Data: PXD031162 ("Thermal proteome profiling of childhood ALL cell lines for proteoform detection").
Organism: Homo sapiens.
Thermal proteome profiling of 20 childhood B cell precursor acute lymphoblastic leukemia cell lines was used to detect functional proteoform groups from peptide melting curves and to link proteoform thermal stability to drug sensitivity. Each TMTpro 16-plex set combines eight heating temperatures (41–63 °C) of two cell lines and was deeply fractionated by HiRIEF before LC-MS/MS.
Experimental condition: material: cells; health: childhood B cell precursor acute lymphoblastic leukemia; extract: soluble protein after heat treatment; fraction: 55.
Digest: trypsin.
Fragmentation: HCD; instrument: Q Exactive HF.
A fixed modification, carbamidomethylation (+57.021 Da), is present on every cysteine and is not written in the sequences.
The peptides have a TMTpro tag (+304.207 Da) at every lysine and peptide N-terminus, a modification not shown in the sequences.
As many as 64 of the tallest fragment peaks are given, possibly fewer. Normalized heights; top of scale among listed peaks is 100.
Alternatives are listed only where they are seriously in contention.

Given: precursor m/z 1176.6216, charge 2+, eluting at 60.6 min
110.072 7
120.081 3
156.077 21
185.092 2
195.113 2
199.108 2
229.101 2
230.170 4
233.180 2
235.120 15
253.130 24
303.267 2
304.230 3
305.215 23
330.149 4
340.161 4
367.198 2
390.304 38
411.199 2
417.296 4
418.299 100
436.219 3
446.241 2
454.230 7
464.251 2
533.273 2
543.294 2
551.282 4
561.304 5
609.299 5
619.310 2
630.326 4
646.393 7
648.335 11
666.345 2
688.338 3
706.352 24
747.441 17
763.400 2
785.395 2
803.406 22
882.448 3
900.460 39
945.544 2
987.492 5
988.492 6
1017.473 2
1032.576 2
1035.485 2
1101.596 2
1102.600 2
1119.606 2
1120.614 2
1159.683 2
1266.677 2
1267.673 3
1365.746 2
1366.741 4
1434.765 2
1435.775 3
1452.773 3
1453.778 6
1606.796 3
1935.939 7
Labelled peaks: [(418.299, "b1"), (900.460, "y9"), (390.304, "a1"), (706.352, "y7"), (253.130, "y2"), (305.215, "cleaved tag"), (803.406, "y8"), (156.077, "y1"), (747.441, "b4"), (235.120, "y2-H2O"), (646.393, "b3"), (454.230, "internal PPTAS"), (110.072, "imm(H)"), (988.492, "y10 iso1"), (987.492, "y10"), (561.304, "internal PPPPTA"), (609.299, "y6"), (551.282, "internal PPPTAS"), (330.149, "internal PMT"), (340.161, "y3"), (1366.741, "b10 iso1"), (120.081, "imm(F)"), (1452.773, "b11"), (882.448, "y9-H2O"), (688.338, "y7-H2O"), (1435.775, "b11-H2O iso1"), (367.198, "internal PPTA"), (1365.746, "b10"), (464.251, "internal PPPTA"), (195.113, "internal PP"), (411.199, "y4"), (785.395, "y8-H2O"), (1032.576, "b7"), (229.101, "internal PM"), (1102.600, "b8-H2O iso1"), (1266.677, "b9"), (1120.614, "b8 iso1"), (199.108, "internal TP"), (1119.606, "b8"), (185.092, "internal SP"), (619.310, "internal PTSSFV"), (1101.596, "b8-H2O"), (1434.765, "b11-H2O"), (945.544, "b6")]
Peptide: IPMTPTSSFVSPPPPTASPH
Confidence: almost certain
Modified residues: only the fixed ones
Monoisotopic mass: 2351.2156 Da
Error: +5.5 ppm
Explained intensity: 86%
Bonds covered: 16 of 19
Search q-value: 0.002
Source protein: Interferon regulatory factor 2-binding protein 2 (IRF2BP2, Q7Z5L9)
Protein positions: 389-408
Taxon: Homo sapiens
Cleavage: one end was not made by the enzyme
Residues the ladder does not order: P2-M3, P5-T6, P15-T16